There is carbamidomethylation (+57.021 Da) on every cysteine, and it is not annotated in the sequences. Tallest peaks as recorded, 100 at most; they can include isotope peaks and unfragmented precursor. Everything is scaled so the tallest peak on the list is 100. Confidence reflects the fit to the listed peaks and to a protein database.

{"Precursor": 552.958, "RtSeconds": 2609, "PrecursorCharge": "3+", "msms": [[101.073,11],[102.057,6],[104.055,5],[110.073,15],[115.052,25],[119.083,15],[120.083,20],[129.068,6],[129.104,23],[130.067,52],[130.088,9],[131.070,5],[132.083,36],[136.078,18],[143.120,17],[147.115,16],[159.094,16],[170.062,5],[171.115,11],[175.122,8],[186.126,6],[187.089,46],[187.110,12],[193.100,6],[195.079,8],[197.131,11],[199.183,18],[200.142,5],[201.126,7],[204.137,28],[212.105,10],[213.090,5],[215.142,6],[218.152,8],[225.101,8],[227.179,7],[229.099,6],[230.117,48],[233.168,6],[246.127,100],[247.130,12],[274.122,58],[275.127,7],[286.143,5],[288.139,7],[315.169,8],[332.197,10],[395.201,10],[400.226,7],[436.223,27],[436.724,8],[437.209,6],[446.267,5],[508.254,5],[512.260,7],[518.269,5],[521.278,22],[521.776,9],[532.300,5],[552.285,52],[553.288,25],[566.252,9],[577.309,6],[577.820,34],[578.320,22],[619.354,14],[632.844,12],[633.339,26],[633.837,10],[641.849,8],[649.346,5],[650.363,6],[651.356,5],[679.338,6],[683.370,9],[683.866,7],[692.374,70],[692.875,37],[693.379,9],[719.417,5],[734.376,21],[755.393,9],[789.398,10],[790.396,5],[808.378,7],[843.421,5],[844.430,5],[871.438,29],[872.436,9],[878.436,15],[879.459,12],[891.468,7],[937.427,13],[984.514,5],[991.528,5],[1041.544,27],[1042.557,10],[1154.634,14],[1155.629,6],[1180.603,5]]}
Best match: SWTQIGIHDSSLQGK
Estimated confidence: near certain, 99%
Formula: C72H113N21O24; Calculated monoisotopic mass: 1655.8267 Da; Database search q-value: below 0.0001; Measured neutral mass: 1655.852 Da; Order not fixed by the main ion series: S1-W2, S10-L12
Peaks accounted for:
246.13	a2
692.37	y13++
274.12	b2
230.12	internal TQ
692.88	y13++ 13C
577.82	y11++
871.44	y8
204.14	y2
436.22	y8++
1041.54	y10
633.34	y12-NH3++
129.10	y1-H2O
578.32	y11++ 13C
521.28	y10++
734.38	y7
143.12	internal IG-CO
159.09	imm W
147.12	y1
110.07	imm H
1154.63	y11
619.35	y6
632.84	y12-H2O++
247.13	a2 13C
187.11	y2-NH3
171.12	internal IG
101.07	imm Q
332.20	y3
212.11	internal TQ-H2O
633.84	y12-NH3++ 13C
872.44	y8 13C
521.78	y10++ 13C
130.09	y1-NH3
693.38	y13++ 13C2
683.37	y13-H2O++
436.72	y8++ 13C
315.17	y3-NH3
641.85	y12++
288.14	internal WT
400.23	internal TQIG
275.13	b2 13C
683.87	y13-H2O++ 13C
201.13	internal SL
186.13	y2-H2O
1155.63	y11 13C
984.51	y9

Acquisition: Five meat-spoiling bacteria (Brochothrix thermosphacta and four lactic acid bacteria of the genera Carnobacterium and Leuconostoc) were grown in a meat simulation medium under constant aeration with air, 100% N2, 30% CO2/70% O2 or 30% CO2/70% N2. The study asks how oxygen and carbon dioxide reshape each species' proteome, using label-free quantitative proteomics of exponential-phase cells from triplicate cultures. Experimental condition: material: bacterial cells; medium: meat simulation medium; time: exponential growth phase. Enzyme used for proteolysis: trypsin. Spectra from Q Exactive HF-X, fragmentation method HCD.